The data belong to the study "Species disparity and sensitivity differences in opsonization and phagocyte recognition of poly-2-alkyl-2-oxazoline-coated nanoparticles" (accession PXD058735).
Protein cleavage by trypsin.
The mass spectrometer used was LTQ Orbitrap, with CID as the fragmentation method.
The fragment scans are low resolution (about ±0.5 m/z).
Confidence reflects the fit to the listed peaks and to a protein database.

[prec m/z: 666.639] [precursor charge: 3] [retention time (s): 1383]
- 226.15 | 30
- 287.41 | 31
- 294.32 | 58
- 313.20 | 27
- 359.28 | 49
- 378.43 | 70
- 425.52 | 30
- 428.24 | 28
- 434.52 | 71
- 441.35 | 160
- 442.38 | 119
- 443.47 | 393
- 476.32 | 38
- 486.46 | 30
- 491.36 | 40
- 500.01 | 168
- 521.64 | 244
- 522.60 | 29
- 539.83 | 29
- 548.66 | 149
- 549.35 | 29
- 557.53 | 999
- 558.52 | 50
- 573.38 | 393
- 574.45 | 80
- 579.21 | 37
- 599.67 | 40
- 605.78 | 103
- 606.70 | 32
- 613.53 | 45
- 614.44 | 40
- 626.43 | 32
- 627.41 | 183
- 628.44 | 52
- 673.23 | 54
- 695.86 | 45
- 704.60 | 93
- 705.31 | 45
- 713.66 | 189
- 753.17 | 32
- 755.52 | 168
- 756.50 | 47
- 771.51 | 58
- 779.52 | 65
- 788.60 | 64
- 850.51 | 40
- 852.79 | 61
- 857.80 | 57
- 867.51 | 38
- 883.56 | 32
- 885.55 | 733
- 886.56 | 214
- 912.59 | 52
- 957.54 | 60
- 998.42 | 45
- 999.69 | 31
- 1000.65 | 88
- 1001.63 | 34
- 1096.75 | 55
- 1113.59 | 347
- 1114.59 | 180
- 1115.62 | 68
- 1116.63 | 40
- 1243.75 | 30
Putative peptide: RHFWQQDDPQSPWDR
Assignment confidence: secure
Next best: none found
Formula: C89H120N28O26; Monoisotopic mass: 1996.8929 Da; Matched intensity: 74%; Cleavages seen: 10 of 14; Residues whose order the peaks leave open: R1-H2, Q10-S11, W13-R15
Matched peaks:
476.32,y3 +WDR
573.38,y4 +P
788.60,y6 +QS
885.55,y7 +P
443.47,y7++
1000.65,y8 +D
1243.75,y10 +QD
779.52,y12++ +WQ
294.32,b2 +RH
441.35,b3 +F
627.41,b4 +W
755.52,b5 +Q
378.43,b5++
883.56,b6 +Q
500.01,b7++ +D
1113.59,b8 +D
557.53,b8++
605.78,b9++ +P
713.66,b11++ +QS
867.51,y7-H2O
704.60,b11-H2O++
548.66,b8-H2O++ or b8-NH3++
574.45,y4 M+1
628.44,b4 M+1
756.50,b5 M+1
886.56,y7 M+1
1001.63,y8 M+1
1114.59,b8 M+1